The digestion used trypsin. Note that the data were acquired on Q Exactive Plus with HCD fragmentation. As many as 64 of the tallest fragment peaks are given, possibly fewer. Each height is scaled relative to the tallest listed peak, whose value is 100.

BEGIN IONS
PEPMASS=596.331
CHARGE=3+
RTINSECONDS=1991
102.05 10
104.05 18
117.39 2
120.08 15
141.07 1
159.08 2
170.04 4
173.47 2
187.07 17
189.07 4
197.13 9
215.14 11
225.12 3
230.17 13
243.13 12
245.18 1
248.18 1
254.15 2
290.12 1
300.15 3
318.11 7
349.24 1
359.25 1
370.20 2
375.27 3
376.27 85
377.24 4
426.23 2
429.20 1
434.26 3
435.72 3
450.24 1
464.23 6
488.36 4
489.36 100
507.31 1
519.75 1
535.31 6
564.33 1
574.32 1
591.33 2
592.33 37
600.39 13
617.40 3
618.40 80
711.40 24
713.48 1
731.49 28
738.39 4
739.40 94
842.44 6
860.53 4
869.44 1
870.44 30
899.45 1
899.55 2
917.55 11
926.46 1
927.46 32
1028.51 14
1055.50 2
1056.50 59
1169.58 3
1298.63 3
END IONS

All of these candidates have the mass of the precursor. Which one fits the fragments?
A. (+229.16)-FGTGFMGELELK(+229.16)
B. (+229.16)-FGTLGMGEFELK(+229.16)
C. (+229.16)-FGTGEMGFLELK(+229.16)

Pick A, (+229.16)-FGTGFMGELELK(+229.16). Matches among the b and y ions: 17 for A, 9 for B and 12 for C.

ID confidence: confident, 99%
Peak annotations: y1 (376.27); y2 (489.36); y2^2+ (245.18); y3 (618.40); y4 (731.49); y5 (860.53); y6 (917.55); b1 (377.24); b2 (434.26); b3 (535.31); b4 (592.33); b5 (739.40); b6 (870.44); b7 (927.46); b8 (1056.50); b9 (1169.58); b10 (1298.63); y1-17 (359.25); y3-18 (600.39); y4-18 (713.48); y6-18 (899.55); b4-18 (574.32); a1 (349.24); a3 (507.31); a4 (564.33); a5 (711.40); a6 (842.44); a8 (1028.51); internal GT-18 (141.07); internal GT (159.08); internal GE (187.07); internal MG (189.07); internal EL-28 (215.14); internal EL-18 (225.12); internal EL (243.13); internal GEL (300.15); internal MGE (318.11); internal GELE (429.20); immonium E (102.05); immonium M (104.05); immonium F (120.08); tag ion (230.17)